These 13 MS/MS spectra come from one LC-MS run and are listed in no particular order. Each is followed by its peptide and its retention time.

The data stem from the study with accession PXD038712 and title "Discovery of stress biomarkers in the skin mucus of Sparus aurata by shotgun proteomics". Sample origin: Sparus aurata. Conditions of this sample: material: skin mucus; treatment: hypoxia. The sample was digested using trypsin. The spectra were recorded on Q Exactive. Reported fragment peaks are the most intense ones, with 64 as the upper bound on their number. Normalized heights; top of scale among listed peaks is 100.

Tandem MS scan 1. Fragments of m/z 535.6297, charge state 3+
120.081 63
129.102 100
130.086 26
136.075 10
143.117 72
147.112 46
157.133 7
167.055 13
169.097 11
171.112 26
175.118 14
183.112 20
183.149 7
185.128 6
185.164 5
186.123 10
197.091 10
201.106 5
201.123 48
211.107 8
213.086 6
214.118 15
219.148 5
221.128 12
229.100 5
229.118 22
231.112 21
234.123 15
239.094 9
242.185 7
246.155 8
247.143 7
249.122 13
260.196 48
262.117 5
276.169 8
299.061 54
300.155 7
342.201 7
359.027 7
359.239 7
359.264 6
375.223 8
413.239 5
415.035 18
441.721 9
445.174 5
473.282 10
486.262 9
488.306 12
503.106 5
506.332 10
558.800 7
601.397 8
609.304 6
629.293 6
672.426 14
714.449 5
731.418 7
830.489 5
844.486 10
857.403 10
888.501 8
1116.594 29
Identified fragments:
* 120.08 = Imm-F
* 129.10 = y1-H2O
* 130.09 = y1-NH3
* 147.11 = y1
* 186.12 = a2
* 197.09 = b2-NH3
* 214.12 = b2
* 242.19 = y2-H2O
* 260.20 = y2
* 342.20 = internal-LLD
* 375.22 = y3
* 413.24 = internal-ALLD
* 445.17 = internal-PMSE
* 488.31 = y4
* 558.80 = y10(2+)
* 629.29 = internal-PMSEAL
* 672.43 = y6
* 888.50 = y8
* 1116.59 = y10
Top hit: VNFKPMSEALLDIK
ID confidence: 0.99
Alternatives: n/a
tR = 125.3 min

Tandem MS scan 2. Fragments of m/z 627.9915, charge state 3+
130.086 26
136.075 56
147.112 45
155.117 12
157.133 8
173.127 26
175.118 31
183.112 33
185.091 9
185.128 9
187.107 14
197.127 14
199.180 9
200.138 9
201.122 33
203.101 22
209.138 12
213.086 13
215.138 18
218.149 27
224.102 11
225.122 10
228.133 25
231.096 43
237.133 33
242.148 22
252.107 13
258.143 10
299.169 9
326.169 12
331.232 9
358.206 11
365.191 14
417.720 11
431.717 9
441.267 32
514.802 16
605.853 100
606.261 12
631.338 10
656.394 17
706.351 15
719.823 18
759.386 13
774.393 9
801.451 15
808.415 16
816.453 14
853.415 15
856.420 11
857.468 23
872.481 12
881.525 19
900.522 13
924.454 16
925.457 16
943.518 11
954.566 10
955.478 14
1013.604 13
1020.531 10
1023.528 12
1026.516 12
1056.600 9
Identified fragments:
* 130.09 = y1-NH3
* 136.08 = Imm-Y
* 147.11 = y1
* 200.14 = a2
* 201.12 = y2-NH3
* 218.15 = y2
* 228.13 = b2
* 326.17 = internal-PDL
* 331.23 = y3
* 365.19 = b3
* 431.72 = b7(2+)
* 656.39 = y6
* 719.82 = b12(2+)
* 759.39 = y13(2+)
* 857.47 = y8
* 1020.53 = y9
Top hit: INHVFNHYSNPDLLAK
ID confidence: 0.99
Alternatives: n/a
tR = 95.8 min

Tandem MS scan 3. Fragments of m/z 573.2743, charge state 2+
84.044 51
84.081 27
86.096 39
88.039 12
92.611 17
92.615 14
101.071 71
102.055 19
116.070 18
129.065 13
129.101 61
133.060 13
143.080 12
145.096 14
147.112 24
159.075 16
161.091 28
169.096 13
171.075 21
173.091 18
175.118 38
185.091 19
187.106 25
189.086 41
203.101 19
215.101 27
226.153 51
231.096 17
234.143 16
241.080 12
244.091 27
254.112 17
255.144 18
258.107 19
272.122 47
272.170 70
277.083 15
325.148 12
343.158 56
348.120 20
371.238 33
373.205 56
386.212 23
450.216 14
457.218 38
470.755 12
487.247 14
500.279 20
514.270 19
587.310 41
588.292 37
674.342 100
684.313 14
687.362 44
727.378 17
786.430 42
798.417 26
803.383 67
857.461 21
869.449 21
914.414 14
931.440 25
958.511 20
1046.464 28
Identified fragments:
* 84.04 = Imm-E-H2O
* 88.04 = Imm-D
* 101.07 = Imm-Q
* 102.06 = Imm-E
* 175.12 = y1
* 187.11 = a2
* 215.10 = b2
* 255.14 = y2-NH3
* 272.17 = y2
* 325.15 = b3-H2O
* 343.16 = b3
* 371.24 = y3
* 457.22 = y8-H2O(2+)
* 500.28 = y4
* 587.31 = y5
* 674.34 = y6
* 803.38 = y7
* 914.41 = y8-NH3
* 931.44 = y8
* 1046.46 = y9
Top hit: VDQESSEVPR
ID confidence: 0.99
Alternatives: n/a
tR = 22.1 min

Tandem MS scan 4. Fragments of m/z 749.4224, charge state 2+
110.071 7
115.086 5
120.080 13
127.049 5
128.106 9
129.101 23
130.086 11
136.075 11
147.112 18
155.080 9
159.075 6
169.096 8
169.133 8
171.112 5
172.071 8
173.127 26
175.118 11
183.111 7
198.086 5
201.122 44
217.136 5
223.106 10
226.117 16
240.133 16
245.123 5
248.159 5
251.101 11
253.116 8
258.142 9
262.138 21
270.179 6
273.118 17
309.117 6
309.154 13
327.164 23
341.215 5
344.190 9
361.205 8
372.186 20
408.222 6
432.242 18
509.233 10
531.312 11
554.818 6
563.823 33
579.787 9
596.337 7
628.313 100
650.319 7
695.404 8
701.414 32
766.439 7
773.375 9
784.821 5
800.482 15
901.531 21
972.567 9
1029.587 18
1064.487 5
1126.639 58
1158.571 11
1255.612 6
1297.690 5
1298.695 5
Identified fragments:
* 129.10 = y1-H2O
* 130.09 = y1-NH3
* 147.11 = y1
* 155.08 = internal-PG
* 159.08 = internal-TG
* 171.11 = internal-GL
* 172.07 = internal-GN
* 173.13 = a2
* 183.11 = b2-H2O
* 201.12 = b2
* 226.12 = internal-PGA
* 240.13 = b3-H2O
* 258.14 = b3
* 262.14 = y2
* 270.18 = internal-VGL
* 273.12 = internal-TGN
* 327.16 = internal-PGAT
* 341.22 = internal-GLVA
* 344.19 = a4
* 361.21 = y3
* 372.19 = b4
* 432.24 = y4
* 509.23 = b6-NH3
* 531.31 = y5
* 554.82 = y12-H2O(2+)
* 563.82 = y12(2+)
* 701.41 = y7
* 800.48 = y8
* 901.53 = y9
* 972.57 = y10
* 1029.59 = y11
* 1126.64 = y12
Top hit: VTGNPGATVGLVAVDK
ID confidence: 0.90
Alternatives: n/a
tR = 70.6 min

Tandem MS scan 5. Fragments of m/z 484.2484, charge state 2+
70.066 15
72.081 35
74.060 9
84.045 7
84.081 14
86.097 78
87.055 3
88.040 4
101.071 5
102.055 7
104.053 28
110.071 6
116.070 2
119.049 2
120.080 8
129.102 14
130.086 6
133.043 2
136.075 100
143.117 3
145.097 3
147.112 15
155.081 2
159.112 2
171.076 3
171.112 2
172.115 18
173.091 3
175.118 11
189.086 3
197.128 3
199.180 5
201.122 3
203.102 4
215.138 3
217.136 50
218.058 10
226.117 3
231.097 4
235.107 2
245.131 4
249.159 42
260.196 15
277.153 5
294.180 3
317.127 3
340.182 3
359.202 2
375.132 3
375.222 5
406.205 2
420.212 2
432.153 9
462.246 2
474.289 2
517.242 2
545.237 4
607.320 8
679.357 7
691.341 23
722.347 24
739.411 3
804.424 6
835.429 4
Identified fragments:
* 72.08 = Imm-V
* 84.08 = Imm-K-NH3
* 86.10 = Imm-L/I
* 88.04 = Imm-D
* 129.10 = y1-H2O
* 130.09 = y1-NH3
* 133.04 = Imm-C(cam)
* 136.08 = Imm-Y
* 143.12 = internal-LG-CO
* 147.11 = y1
* 171.11 = internal-LG
* 218.06 = internal-GC[Carbamidomethyl]
* 249.16 = a2
* 260.20 = y2
* 277.15 = b2
* 317.13 = internal-GC[Carbamidomethyl]V
* 375.13 = internal-C[Carbamidomethyl]VD
* 375.22 = y3
* 432.15 = internal-GC[Carbamidomethyl]VD
* 474.29 = y4
* 691.34 = y6
* 804.42 = y7
Top hit: YLGC[Carbamidomethyl]VDIK
ID confidence: 0.99
Alternatives: n/a
tR = 56.3 min

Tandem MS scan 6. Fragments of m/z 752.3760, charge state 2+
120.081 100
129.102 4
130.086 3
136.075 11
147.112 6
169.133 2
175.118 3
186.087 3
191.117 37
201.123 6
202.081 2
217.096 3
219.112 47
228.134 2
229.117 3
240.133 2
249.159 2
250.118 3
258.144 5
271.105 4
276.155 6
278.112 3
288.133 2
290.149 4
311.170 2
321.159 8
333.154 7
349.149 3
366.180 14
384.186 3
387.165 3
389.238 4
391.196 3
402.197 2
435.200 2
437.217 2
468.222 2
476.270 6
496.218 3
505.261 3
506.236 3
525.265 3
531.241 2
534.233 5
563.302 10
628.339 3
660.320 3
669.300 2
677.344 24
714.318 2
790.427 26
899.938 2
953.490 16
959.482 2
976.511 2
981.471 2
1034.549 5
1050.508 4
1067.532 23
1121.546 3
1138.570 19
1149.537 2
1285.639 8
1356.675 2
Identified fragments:
* 120.08 = Imm-F
* 129.10 = y1-H2O
* 130.09 = y1-NH3
* 136.08 = Imm-Y
* 147.11 = y1
* 186.09 = internal-AN
* 191.12 = a2
* 201.12 = internal-SL
* 202.08 = internal-NS
* 219.11 = b2
* 228.13 = internal-IN
* 250.12 = internal-NY-CO
* 258.14 = y2-H2O
* 276.16 = y2
* 278.11 = internal-NY
* 290.15 = internal-AFA
* 333.15 = internal-FAN
* 349.15 = internal-ANY
* 366.18 = b3
* 389.24 = y3
* 391.20 = internal-NYI
* 402.20 = internal-INSS
* 437.22 = b4
* 476.27 = y4
* 496.22 = internal-FANY
* 525.27 = y9-H2O(2+)
* 534.23 = b5-NH3
* 563.30 = y5
* 660.32 = y6-NH3
* 677.34 = y6
* 714.32 = b6
* 790.43 = y7
* 953.49 = y8
* 1050.51 = y9-NH3
* 1067.53 = y9
* 1121.55 = y10-NH3
* 1138.57 = y10
* 1285.64 = y11
* 1356.68 = y12
Top hit: FAFANYINSSLEK
ID confidence: 0.99
Alternatives: n/a
tR = 125.5 min

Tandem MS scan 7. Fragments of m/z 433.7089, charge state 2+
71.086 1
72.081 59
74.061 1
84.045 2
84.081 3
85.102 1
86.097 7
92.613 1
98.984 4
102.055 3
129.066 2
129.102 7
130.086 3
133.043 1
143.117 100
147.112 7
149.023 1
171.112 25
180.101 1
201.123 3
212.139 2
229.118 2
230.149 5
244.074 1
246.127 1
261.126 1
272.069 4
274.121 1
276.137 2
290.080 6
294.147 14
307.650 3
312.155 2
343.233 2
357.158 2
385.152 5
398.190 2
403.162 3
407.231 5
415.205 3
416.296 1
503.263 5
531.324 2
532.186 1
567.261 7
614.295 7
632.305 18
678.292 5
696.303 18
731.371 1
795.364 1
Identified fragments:
* 72.08 = Imm-V
* 84.05 = Imm-E-H2O
* 84.08 = Imm-K-NH3
* 86.10 = Imm-L/I
* 102.06 = Imm-E
* 129.10 = y1-H2O
* 130.09 = y1-NH3
* 133.04 = Imm-C(cam)
* 143.12 = a2
* 147.11 = y1
* 171.11 = b2
* 201.12 = internal-VE-CO
* 229.12 = internal-VE
* 230.15 = y2-CH4SO
* 246.13 = internal-C[Carbamidomethyl]I-CO
* 261.13 = internal-IM[Oxidation]
* 272.07 = internal-EC[Carbamidomethyl]-H2O
* 274.12 = internal-C[Carbamidomethyl]I
* 276.14 = y2-H2O
* 290.08 = internal-EC[Carbamidomethyl]
* 294.15 = y2
* 343.23 = y3-CH4SO
* 385.15 = internal-EC[Carbamidomethyl]I-H2O
* 398.19 = y6(2+)
* 403.16 = internal-EC[Carbamidomethyl]I
* 407.23 = y3
* 503.26 = y4-CH4SO
* 567.26 = y4
* 632.31 = y5-CH4SO
* 678.29 = y5-H2O
* 696.30 = y5
* 731.37 = y6-CH4SO
* 795.36 = y6
Top hit: AVEC[Carbamidomethyl]IM[Oxidation]K
ID confidence: 0.99
Alternatives: n/a
tR = 20.0 min

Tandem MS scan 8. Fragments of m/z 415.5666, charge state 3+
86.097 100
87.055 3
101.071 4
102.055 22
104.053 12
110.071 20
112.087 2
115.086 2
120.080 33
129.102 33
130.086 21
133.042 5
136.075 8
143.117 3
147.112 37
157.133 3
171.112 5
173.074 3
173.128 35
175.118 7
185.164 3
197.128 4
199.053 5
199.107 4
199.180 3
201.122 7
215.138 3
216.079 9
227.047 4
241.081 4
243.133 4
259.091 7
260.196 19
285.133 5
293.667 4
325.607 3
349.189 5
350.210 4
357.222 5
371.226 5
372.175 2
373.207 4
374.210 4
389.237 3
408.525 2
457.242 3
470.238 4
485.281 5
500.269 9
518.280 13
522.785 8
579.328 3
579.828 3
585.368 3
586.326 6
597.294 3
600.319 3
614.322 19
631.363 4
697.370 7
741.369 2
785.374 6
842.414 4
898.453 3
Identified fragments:
* 86.10 = Imm-L/I
* 101.07 = Imm-Q
* 102.06 = Imm-E
* 112.09 = Imm-R-NH3
* 129.10 = y1-H2O
* 130.09 = y1-NH3
* 147.11 = y1
* 173.13 = a2
* 201.12 = b2
* 215.14 = internal-EI-CO
* 241.08 = internal-EE-H2O
* 243.13 = internal-EI
* 259.09 = internal-EE
* 260.20 = y2
* 357.22 = b3
* 371.23 = y3-H2O
* 372.18 = internal-EIE
* 389.24 = y3
* 485.28 = b4
* 500.27 = y4-H2O
* 518.28 = y4
* 522.79 = y8(2+)
* 579.33 = y9(2+)
* 579.83 = y9(2+) isotope
* 586.33 = a5
* 597.29 = b5-NH3
* 614.32 = b5
* 631.36 = y5
Top hit: SLRQEIEELK
ID confidence: 0.99
Alternatives: n/a
tR = 84.8 min

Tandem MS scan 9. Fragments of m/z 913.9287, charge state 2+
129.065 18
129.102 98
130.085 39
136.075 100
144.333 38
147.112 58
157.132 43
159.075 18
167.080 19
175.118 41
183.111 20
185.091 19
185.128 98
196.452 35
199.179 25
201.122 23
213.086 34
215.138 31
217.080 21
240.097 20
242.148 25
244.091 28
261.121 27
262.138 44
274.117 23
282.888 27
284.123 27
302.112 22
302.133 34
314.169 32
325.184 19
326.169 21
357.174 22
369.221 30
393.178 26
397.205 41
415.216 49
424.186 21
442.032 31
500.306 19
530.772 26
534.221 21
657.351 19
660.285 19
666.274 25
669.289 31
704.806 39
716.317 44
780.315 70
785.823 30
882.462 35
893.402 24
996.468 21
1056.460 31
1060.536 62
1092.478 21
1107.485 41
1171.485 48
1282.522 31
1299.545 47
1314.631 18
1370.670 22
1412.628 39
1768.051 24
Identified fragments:
* 129.10 = y1-H2O
* 130.09 = y1-NH3
* 136.08 = Imm-Y
* 147.11 = y1
* 157.13 = a2
* 185.13 = b2
* 284.12 = internal-AET-H2O
* 302.13 = internal-AET
* 314.17 = b3
* 357.17 = internal-LQD
* 397.21 = b4-H2O
* 415.22 = b4
* 534.22 = y4-H2O
* 666.27 = y5
* 716.32 = y6-CH4SO
* 780.32 = y6
* 893.40 = y7
* 1056.46 = y8
* 1107.49 = y9-CH4SO
* 1171.49 = y9
* 1282.52 = y10-NH3
* 1299.55 = y10
* 1412.63 = y11
Top hit: IAETLQDYINNEEM[Oxidation]K
ID confidence: 0.99
Alternatives: n/a
tR = 98.3 min

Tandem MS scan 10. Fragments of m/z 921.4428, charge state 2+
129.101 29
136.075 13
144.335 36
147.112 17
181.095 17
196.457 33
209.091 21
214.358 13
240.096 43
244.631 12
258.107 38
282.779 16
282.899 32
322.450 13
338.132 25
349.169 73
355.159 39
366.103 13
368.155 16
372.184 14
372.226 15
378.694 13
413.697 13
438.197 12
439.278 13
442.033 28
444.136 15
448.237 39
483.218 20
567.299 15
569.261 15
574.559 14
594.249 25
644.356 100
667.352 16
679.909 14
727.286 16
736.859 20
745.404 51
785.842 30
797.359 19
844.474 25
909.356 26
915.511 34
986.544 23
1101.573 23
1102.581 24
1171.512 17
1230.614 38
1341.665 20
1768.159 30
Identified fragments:
* 129.10 = y1-H2O
* 147.11 = y1
* 209.09 = b2-H2O
* 240.10 = internal-EQ-H2O
* 258.11 = internal-EQ
* 338.13 = b3-H2O
* 349.17 = y3
* 355.16 = internal-PEQ
* 448.24 = y4
* 483.22 = internal-PEQQ
* 594.25 = b5-H2O
* 644.36 = y6
* 727.29 = internal-PEQQED
* 745.40 = y7
* 844.47 = y8
* 909.36 = b8-H2O
* 915.51 = y9
* 986.54 = y10
* 1101.57 = y11
* 1102.58 = y11 isotope
* 1230.61 = y12
Top hit: EPEQQEDAAVTPVVSDK
ID confidence: 0.99
Alternatives: n/a
tR = 46.7 min

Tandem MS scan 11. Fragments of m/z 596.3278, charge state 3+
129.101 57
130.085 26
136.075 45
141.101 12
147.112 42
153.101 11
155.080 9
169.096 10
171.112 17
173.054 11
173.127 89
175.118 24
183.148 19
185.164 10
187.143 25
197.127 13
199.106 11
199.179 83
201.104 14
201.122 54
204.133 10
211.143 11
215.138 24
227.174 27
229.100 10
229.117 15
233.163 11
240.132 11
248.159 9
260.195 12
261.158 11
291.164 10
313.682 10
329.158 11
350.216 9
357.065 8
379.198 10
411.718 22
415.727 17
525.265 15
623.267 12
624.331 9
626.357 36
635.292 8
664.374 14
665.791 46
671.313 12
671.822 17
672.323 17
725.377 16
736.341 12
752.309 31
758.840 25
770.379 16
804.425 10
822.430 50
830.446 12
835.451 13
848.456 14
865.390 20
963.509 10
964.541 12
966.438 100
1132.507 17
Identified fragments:
* 129.10 = y1-H2O
* 130.09 = y1-NH3
* 147.11 = y1
* 185.16 = a2
* 204.13 = y2
* 291.16 = y3
* 350.22 = b3
* 411.72 = y8(2+)
* 525.27 = y5
* 624.33 = y6
* 664.37 = b6
* 725.38 = y7
* 804.43 = y8-H2O
* 822.43 = y8
* 848.46 = b8-H2O
Top hit: IVHSLNTTVPTVSFSGK
ID confidence: 0.99
Alternatives: n/a
tR = 80.3 min

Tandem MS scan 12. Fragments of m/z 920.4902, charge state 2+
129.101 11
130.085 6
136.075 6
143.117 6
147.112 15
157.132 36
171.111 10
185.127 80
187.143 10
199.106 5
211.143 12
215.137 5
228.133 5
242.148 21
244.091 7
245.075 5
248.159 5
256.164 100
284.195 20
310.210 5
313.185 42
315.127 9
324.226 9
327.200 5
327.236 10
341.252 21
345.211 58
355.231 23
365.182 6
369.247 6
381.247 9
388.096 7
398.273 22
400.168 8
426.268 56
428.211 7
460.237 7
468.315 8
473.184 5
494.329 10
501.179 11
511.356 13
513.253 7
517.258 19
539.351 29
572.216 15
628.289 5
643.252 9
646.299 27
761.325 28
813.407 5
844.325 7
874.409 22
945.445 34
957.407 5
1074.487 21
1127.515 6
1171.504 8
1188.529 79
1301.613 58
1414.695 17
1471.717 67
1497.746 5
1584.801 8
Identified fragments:
* 129.10 = y1-H2O
* 130.09 = y1-NH3
* 143.12 = internal-IG-CO
* 147.11 = y1
* 157.13 = a2
* 171.11 = internal-IG
* 185.13 = b2
* 199.11 = internal-PT
* 228.13 = internal-IN
* 242.15 = internal-AIG
* 244.09 = internal-NE
* 245.08 = internal-DE
* 248.16 = y2
* 256.16 = b3
* 284.20 = internal-IGL
* 313.19 = internal-AAIG
* 315.13 = internal-NEA
* 327.20 = y3-H2O
* 341.25 = a4
* 345.21 = y3
* 355.23 = internal-AIGL
* 369.25 = b4
* 398.27 = a5
* 426.27 = b5
* 428.21 = internal-INEA
* 460.24 = y4
* 511.36 = a6
* 517.26 = y5
* 539.35 = b6
* 628.29 = y6-H2O
* 646.30 = y6
* 761.33 = y7
* 874.41 = y8
* 945.45 = y9
* 1074.49 = y10
* 1171.50 = y11-NH3
* 1188.53 = y11
* 1301.61 = y12
* 1414.70 = y13
* 1471.72 = y14
* 1584.80 = y15
Top hit: IAAIGLINEALDEGDPTK
ID confidence: 0.99
Alternatives: n/a
tR = 142.2 min

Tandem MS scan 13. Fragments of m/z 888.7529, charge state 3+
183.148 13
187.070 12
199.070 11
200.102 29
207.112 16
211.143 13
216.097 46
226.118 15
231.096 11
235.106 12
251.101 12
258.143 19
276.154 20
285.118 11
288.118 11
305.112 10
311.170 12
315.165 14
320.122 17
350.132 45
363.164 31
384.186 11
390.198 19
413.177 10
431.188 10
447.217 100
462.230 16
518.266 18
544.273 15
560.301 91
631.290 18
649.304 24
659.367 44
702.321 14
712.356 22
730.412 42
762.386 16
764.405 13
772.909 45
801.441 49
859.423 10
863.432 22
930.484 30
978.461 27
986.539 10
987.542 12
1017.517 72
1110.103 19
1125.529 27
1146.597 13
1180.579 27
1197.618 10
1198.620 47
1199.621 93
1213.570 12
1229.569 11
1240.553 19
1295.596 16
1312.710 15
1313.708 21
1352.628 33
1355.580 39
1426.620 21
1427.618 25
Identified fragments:
* 258.14 = y2-H2O
* 276.15 = y2
* 288.12 = internal-SEA
* 311.17 = b3-H2O
* 315.17 = internal-QSV
* 320.12 = internal-FGD
* 390.20 = y3
* 431.19 = internal-SQSQ
* 447.22 = y4
* 462.23 = internal-QSVF
* 544.27 = b5
* 560.30 = y5
* 659.37 = y6
* 712.36 = b7-H2O
* 730.41 = y7
* 801.44 = y8
* 859.42 = b8-H2O
* 930.48 = y9
* 1017.52 = y10
* 1180.58 = y11
* 1295.60 = y12
* 1352.63 = y13
Top hit: ISQSQSVFGSGSFGDYSEAAVIGNEK
ID confidence: 0.99
Alternatives: n/a
tR = 121.5 min